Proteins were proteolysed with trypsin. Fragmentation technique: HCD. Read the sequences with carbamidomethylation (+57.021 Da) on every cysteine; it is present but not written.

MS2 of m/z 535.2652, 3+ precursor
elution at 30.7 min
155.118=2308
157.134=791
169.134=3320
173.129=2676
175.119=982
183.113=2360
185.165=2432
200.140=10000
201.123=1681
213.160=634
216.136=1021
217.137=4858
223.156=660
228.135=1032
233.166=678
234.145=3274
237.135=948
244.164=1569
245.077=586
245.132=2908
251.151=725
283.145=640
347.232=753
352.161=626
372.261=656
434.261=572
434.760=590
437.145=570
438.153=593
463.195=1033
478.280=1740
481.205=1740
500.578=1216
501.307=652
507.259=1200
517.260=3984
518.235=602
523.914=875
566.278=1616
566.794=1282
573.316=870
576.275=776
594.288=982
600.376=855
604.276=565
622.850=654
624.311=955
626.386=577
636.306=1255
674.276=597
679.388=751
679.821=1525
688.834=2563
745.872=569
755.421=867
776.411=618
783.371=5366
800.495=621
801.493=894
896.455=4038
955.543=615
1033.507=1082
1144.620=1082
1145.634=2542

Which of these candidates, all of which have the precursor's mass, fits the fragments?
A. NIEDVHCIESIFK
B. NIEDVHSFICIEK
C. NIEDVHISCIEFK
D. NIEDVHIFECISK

D, NIEDVHIFECISK. Looking at matched b and y ions, we get 7 for A, 7 for B, 8 for C and 12 for D.

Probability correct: 99%
Peak assignments:
173.13	internal IS-CO
183.11	internal IS-H2O
200.14	a2
201.12	internal IS
216.14	y2-H2O
223.16	internal HI-CO
228.14	b2
234.15	y2
237.14	internal VH
245.08	internal ED
245.13	y4-H2O++
251.15	internal HI
347.23	y3
352.16	internal DVH
481.21	internal EDVH
507.26	y4
517.26	y8++
566.79	y9++
624.31	y10++
636.31	y5
679.82	y11-H2O++
688.83	y11++
783.37	y6
896.46	y7
1033.51	y8
Likely also present: IMLVGSAESLVEKPK (3+), giving y2 244.16, y3 372.26, y4 501.31, y5 600.38, y11 1144.62